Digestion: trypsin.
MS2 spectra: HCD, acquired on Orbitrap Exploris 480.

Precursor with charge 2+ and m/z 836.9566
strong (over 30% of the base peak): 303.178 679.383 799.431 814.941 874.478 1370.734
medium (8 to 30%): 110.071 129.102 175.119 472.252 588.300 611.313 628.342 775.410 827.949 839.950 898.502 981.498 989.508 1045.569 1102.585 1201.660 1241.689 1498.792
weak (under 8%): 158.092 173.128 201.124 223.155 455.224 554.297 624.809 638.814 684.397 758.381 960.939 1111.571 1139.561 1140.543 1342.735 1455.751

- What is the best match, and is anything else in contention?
  TVDRVLDVFPVEQR, probability 0.99

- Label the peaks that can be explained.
  175.119 is y1 | 303.178 is y2 | 628.342 is y5 | 775.410 is y6 | 874.478 is y7 | 989.508 is y8 | 1102.585 is y9 | 1201.660 is y10 | 679.383 is y11²⁺ | 201.124 is b2 | 472.252 is b4 | 799.431 is b7 | 898.502 is b8 | 1045.569 is b9 | 1241.689 is b11 | 1370.734 is b12 | 1498.792 is b13 | 158.092 is y1-NH3 | 611.313 is y5-NH3 | 758.381 is y6-NH3 | 1455.751 is y12-NH3 | 455.224 is b4-NH3 | 554.297 is b5-NH3 | 173.128 is a2 | 1342.735 is a12 | 827.949 is p-H2O²⁺

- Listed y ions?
  y1, y2, y5, y6, y7, y8, y9, y10 and y11.

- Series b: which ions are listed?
  b2, b4, b7, b8, b9, b11, b12 and b13.

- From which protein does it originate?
  Twitching motility protein (Amuc_0165, B2ULW5), residues 244 to 257.

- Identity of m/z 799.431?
  The peak at m/z 799.431 belongs to b7, i.e. the first 7 residues (TVDRVLD), charge 1+.